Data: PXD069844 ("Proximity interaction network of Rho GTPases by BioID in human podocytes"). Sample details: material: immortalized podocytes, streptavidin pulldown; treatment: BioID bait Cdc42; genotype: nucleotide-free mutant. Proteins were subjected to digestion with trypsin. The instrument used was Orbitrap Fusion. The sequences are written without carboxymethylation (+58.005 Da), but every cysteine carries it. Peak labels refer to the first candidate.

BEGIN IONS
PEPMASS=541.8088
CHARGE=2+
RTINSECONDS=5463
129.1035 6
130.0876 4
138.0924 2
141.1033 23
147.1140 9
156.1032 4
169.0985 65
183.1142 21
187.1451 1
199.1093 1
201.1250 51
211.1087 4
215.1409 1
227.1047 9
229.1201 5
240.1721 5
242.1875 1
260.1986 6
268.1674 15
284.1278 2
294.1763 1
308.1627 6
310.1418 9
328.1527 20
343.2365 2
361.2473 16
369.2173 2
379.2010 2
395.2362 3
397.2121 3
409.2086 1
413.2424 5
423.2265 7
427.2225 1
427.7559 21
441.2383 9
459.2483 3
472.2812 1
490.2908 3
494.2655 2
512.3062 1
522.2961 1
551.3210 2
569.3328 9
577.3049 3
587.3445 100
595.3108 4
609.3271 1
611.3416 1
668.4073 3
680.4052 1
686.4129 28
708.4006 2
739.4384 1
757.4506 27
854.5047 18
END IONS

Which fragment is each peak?
129.1035 y1-H2O | 130.0876 y1-NH3 | 141.1033 internal PA-CO | 147.1140 y1 | 169.0985 internal PA | 187.1451 internal TL-CO | 199.1093 internal PE-CO | 201.1250 a2 | 211.1087 b2-H2O | 215.1409 internal TL | 227.1047 internal PE | 229.1201 b2 | 242.1875 y2-H2O | 260.1986 y2 | 268.1674 internal VPA | 294.1763 y5^2 | 308.1627 b3-H2O | 310.1418 internal PET-H2O | 328.1527 internal PET | 343.2365 y3-H2O | 361.2473 y3 | 369.2173 a4 | 379.2010 b4-H2O | 397.2121 b4 | 427.2225 internal VPET | 427.7559 y8^2 | 441.2383 internal PETL | 472.2812 y4-H2O | 490.2908 y4 | 494.2655 internal PAVPE | 569.3328 y5-H2O | 587.3445 y5 | 595.3108 internal PAVPET | 668.4073 y6-H2O | 686.4129 y6 | 739.4384 y7-H2O | 757.4506 y7 | 854.5047 y8

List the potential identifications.
- EVPAVPETLK: 99%